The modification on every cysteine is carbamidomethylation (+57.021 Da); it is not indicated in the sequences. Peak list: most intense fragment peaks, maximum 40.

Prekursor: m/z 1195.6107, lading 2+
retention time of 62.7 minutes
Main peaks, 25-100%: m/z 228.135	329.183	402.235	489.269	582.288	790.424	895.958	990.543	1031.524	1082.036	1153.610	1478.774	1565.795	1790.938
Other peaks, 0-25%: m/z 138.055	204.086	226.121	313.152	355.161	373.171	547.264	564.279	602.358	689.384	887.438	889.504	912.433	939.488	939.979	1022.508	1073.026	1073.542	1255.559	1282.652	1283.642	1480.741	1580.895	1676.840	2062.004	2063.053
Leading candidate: VQTPSSPQSPVEYTVTSLSPGTK (0.99)
Molecular formula: C104H168N26O38 | Intensity explained: 85% | Bond coverage: 15 of 22 | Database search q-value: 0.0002 | Source protein: protein-tyrosine-phosphatase (ptprh, A0A8M6YYB8) | Location: 230-252 | Protein's organism: Danio rerio
What each peak is: 402.235 (y4), 489.269 (y5), 602.358 (y6), 689.384 (y7), 790.424 (y8), 889.504 (y9), 990.543 (y10), 1153.610 (y11), 1282.652 (y12), 1478.774 (y14), 1565.795 (y15), 1790.938 (y17), 895.958 (y17^2+), 939.488 (y18^2+), 2062.004 (y20), 1031.524 (y20^2+), 1082.036 (y21^2+), 228.135 (b2), 329.183 (b3), 912.433 (b9), 1676.840 (y16-NH3), 887.438 (y17-NH3^2+), 1022.508 (y20-H2O^2+), 1073.026 (y21-H2O^2+), 1073.542 (y21-NH3^2+), 582.288 (b6-H2O), 226.121 (int. PQ), 313.152 (int. SPQ), 373.171 (int. TPSS)

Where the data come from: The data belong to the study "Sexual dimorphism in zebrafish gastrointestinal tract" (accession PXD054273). organism=Danio rerio. Sample conditions: material: gastrointestinal tract. The peptides come from proteins digested with trypsin. Setup: Q Exactive HF, HCD.